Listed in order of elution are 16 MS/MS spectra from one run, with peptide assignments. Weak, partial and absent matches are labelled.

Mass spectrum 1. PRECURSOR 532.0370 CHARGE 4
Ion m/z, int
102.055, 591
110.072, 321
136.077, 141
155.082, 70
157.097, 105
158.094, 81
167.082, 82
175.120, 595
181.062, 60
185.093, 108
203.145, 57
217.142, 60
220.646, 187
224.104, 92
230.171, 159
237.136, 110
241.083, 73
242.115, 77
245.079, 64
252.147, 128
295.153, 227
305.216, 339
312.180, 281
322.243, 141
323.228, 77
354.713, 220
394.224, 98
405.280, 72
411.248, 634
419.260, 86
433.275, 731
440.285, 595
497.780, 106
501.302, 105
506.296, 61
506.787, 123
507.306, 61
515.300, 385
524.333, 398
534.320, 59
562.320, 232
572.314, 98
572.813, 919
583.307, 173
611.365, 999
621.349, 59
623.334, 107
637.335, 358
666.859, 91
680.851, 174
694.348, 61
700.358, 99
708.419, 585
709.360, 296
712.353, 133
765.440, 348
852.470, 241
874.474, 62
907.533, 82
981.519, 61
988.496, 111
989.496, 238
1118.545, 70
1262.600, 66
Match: no peptide assigned

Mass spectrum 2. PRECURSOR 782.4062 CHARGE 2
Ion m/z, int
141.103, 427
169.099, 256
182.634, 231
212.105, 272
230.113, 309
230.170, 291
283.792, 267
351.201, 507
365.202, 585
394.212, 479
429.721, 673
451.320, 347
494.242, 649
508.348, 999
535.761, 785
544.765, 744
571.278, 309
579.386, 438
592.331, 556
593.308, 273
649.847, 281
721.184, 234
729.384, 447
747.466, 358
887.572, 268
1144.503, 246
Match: unknown

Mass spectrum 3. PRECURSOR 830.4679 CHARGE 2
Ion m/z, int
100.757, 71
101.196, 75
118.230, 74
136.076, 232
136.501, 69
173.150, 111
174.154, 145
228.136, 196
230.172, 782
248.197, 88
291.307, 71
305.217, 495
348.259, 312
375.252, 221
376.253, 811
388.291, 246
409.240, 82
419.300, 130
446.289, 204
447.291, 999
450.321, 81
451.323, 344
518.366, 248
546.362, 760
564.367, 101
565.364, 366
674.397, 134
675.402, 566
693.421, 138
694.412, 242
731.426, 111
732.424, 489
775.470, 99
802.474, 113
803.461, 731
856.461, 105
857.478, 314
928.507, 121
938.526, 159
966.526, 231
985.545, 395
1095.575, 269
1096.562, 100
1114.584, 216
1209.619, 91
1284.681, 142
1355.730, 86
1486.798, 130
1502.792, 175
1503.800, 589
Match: not identified

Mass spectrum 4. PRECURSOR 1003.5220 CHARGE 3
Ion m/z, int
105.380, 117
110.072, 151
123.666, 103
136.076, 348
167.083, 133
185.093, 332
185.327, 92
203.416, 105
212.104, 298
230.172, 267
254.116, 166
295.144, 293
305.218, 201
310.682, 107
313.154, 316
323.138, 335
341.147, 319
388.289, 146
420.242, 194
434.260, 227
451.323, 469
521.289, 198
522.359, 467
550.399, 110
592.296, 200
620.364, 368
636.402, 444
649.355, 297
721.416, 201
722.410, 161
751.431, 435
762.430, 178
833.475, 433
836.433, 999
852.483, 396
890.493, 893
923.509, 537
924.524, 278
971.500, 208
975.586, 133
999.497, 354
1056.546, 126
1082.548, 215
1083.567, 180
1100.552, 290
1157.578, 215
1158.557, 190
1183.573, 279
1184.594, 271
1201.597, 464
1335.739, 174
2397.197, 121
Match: no peptide assigned

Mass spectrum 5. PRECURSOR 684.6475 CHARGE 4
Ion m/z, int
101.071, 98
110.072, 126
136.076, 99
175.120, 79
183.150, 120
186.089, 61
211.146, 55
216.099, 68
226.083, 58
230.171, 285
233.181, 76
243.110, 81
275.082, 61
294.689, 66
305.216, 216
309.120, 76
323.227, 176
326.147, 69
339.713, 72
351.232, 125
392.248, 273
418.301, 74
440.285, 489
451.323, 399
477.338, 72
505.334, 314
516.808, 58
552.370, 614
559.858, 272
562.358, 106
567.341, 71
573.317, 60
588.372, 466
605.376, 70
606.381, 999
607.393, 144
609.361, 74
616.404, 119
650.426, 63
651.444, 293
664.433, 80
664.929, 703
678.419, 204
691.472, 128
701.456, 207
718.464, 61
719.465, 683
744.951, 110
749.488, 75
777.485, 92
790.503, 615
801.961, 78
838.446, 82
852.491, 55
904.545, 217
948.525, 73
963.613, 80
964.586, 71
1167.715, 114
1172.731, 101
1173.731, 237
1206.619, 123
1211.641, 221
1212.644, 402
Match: unknown

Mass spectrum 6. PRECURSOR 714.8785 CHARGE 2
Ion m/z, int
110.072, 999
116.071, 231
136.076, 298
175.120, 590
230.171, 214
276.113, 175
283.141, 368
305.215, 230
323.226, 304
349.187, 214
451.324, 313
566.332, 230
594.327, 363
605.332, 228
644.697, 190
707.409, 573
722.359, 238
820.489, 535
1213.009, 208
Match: unknown

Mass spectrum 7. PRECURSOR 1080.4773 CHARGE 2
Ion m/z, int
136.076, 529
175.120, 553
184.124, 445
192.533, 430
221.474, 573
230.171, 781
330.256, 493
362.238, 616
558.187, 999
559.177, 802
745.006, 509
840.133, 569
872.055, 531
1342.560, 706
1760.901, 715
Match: no reliable match

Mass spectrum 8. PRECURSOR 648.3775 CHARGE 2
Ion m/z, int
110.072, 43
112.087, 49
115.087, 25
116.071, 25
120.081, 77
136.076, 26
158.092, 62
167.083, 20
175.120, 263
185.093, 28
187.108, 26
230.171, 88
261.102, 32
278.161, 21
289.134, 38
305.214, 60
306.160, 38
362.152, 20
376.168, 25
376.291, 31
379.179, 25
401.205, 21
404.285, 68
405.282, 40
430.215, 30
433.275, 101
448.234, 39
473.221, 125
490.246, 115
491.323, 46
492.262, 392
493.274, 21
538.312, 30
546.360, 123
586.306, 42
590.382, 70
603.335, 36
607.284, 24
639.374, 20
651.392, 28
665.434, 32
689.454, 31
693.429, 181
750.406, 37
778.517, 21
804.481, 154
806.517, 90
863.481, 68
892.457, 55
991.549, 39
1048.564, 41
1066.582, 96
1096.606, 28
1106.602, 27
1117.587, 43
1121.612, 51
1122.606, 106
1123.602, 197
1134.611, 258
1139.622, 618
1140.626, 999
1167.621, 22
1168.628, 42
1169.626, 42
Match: (tmtpro)-QLFLPSMR
Estimated confidence: 90%
Mods: a TMTpro tag on the N-terminus | Calculated mass: 1294.7392 Da
Peaks accounted for: imm. R-NH3 112.087, imm. F 120.081, y1-NH3 158.092, y1 175.120, y2-NH3 289.134, tag ion 305.214, y2 306.160, y3-NH3 376.168, a1 405.282, b1 433.275, y4-NH3 473.221, y4 490.246, b2 546.360, y5-NH3 586.306, y5 603.335, parent-H2O²⁺ 639.374, a3 665.434, b3 693.429, y6 750.406, a4 778.517, b4 806.517, y7 863.481

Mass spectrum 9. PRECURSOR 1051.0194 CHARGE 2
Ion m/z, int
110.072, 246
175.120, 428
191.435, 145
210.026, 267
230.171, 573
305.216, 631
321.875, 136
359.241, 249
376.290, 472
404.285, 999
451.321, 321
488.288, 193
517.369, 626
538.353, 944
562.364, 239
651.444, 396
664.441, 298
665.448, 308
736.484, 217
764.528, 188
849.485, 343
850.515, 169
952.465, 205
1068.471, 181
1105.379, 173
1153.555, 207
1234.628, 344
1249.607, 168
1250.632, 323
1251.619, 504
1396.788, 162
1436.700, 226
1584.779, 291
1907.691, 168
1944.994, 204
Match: none found

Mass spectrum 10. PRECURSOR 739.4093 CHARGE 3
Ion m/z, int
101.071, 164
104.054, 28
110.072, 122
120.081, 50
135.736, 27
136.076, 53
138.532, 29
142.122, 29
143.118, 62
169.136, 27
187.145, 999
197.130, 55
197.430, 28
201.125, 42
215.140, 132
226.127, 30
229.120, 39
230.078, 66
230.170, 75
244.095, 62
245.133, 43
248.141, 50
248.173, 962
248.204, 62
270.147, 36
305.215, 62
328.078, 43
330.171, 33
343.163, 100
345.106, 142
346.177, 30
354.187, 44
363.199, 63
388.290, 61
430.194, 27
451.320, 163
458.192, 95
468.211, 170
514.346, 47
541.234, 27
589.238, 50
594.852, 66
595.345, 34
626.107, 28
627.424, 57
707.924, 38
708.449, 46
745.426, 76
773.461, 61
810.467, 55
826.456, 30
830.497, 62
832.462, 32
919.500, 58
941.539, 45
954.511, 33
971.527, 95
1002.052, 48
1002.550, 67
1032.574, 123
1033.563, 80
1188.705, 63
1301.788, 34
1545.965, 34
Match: none found

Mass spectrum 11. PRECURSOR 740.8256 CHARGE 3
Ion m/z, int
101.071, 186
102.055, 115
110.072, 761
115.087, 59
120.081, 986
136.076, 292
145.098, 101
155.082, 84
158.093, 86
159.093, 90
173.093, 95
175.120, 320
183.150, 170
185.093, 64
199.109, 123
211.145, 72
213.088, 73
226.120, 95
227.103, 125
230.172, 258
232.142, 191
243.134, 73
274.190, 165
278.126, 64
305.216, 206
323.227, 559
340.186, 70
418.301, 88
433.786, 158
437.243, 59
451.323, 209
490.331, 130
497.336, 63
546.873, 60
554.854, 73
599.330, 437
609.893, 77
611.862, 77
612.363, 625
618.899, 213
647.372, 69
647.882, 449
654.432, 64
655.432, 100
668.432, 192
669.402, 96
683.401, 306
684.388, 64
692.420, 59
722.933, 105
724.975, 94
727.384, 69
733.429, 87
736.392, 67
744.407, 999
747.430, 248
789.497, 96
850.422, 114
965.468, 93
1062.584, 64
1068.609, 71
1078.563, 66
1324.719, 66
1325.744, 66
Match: no peptide assigned

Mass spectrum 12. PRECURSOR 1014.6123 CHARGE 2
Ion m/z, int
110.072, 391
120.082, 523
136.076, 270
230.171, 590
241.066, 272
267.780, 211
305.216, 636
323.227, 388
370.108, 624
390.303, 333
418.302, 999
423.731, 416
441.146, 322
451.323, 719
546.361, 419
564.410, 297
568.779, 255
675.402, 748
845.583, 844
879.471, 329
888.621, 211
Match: (tmtpro)-IQEPYTFPAILK(tmtpro)
Estimated confidence: 85%
Mods: a TMTpro tag on the N-terminus and a TMTpro tag on K12 | Calculated mass: 2027.1952 Da
Peaks accounted for: imm. F 120.082, imm. Y 136.076, tag ion 305.216, a1 390.303, b1 418.302, y1 451.323, b2 546.361, y2 564.410, b3 675.402, y5 845.583

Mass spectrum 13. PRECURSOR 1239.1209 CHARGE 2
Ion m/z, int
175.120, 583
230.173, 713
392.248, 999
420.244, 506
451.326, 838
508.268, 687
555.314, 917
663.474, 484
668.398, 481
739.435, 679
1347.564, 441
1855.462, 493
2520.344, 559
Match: (tmtpro)-SYIATQGC(cam)LQNTVNDFWR
Estimated confidence: 90%
Mods: a TMTpro tag on the N-terminus and carbamidomethylation on C8 | Calculated mass: 2476.2130 Da
Peaks accounted for: y1 175.120, b1 392.248, y3 508.268, b2 555.314, b3 668.398, b4 739.435

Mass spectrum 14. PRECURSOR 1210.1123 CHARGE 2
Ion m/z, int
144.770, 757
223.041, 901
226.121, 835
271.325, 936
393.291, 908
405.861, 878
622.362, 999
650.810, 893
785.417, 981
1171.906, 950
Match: unknown

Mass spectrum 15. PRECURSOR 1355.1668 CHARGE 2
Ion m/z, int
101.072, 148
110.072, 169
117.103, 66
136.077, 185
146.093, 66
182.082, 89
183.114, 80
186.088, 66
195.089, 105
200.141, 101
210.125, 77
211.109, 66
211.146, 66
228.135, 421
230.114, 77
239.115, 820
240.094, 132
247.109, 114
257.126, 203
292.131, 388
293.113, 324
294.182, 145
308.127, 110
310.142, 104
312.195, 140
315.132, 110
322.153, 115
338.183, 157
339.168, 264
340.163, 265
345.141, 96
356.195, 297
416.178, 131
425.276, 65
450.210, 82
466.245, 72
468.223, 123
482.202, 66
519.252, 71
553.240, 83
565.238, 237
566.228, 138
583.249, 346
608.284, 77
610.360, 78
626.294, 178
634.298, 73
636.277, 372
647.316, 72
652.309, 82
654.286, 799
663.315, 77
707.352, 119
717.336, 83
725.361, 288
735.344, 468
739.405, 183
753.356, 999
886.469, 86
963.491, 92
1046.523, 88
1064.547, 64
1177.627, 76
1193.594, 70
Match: no confident match

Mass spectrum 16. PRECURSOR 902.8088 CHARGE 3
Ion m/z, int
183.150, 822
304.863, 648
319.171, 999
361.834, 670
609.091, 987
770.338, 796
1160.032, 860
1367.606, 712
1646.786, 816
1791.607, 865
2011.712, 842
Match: no reliable match

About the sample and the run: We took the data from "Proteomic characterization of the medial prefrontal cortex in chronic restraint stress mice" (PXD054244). organism=Mus musculus. Sample conditions: material: medial prefrontal cortex. Cleavage enzyme: trypsin. Measured on Orbitrap Fusion Lumos.